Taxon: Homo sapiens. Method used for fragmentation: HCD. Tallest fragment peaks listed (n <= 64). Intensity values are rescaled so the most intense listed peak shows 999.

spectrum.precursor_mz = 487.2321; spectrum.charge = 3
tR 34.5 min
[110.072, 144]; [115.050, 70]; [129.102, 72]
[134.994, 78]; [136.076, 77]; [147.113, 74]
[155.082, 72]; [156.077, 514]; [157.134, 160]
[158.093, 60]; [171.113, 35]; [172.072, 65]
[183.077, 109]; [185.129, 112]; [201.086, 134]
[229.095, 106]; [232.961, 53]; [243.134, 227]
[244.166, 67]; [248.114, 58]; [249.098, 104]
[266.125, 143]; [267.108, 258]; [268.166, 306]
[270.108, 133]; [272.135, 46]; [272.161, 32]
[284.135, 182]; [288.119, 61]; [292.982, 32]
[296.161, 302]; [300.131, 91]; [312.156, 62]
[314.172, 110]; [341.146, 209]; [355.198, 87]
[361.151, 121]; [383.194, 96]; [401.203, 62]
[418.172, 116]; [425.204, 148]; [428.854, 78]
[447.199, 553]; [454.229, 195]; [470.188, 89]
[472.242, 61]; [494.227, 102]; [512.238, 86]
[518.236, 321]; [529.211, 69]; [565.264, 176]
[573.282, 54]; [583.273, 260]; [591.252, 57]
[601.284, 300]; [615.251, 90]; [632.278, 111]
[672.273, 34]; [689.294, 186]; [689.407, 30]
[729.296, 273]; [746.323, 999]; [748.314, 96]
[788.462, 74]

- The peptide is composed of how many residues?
  Residues: 14.

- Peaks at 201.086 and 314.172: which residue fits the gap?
  A residue mass of 113.084, that of leucine or isoleucine (L/I), matches the observed gap of 113.086.

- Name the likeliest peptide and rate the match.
  * EAIESAIGGNAYQH (confidence 99%)

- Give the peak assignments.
  746.323 y7, 447.199 y3, 156.077 y1, 518.236 y4, 296.161 b3-H2O, 601.284 b6, 729.296 y7-NH3, 583.273 b6-H2O, 267.108 y2-NH3, 243.134 internal-IE, 689.294 y6, 284.135 y2, 157.134 internal-AI-CO, 425.204 b4-H2O, 110.072 imm(H), 266.125 y2-H2O, 201.086 b2, 270.108 internal-ESA-H2O, 185.129 internal-AI, 632.278 y5, 314.172 b3, 183.077 b2-H2O, 229.095 internal-GGN, 300.131 internal-GGNA, 615.251 y5-NH3, 512.238 b5-H2O, 136.076 imm(Y), 115.050 internal-GG, 172.072 internal-GN, 401.203 internal-AIES, 288.119 internal-ESA, 171.113 internal-IG, 672.273 y6-NH3, 272.161 internal-SAI

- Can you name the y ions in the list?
  y1, y2, y3, y4, y5, y6 and y7.

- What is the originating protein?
  Dynein light chain Tctex-type 1 (DYNLT1, P63172), residues 23 to 36.

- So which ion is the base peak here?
  At m/z 746.323 the ion is y7, which denotes the last 7 residues (GGNAYQH), charge 1+.

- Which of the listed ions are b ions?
  b2, b3 and b6.